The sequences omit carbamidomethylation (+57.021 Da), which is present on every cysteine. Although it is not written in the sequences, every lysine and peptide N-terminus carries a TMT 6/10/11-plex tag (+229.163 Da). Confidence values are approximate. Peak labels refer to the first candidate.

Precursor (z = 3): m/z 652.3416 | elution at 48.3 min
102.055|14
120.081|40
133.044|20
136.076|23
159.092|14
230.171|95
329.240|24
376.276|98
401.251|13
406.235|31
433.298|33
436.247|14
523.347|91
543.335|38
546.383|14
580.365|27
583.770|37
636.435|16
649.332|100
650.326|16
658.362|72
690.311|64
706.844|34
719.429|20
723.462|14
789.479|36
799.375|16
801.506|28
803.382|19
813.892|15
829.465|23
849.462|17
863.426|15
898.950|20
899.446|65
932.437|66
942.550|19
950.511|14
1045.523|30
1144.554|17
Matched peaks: y1 (376.276), y3 (546.383), y5 (789.479), y9++ (649.332), y10++ (706.844), y12++ (813.892), b1 (329.240), b3 (543.335), b4 (658.362), imm W (159.092), whole tag (230.171)
Candidate peptides:
1) VVDDWANDGWGLK and a sodium ion in place of a proton (+21.982 Da), position not fixed by the fragments (fairly confident)
From protein: Calnexin (Canx, P35565); Location: 447-459; Species: Rattus norvegicus

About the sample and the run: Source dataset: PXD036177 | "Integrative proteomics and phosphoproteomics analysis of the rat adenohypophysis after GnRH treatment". In terms of species, the sample is from Rattus norvegicus. Experimental condition: material: adenohypophysis; multiplexed conditions: negative control and GnRH (gonadorelin) treated. Proteins were proteolysed with trypsin. Acquisition details: instrument Q Exactive HF, fragmentation HCD.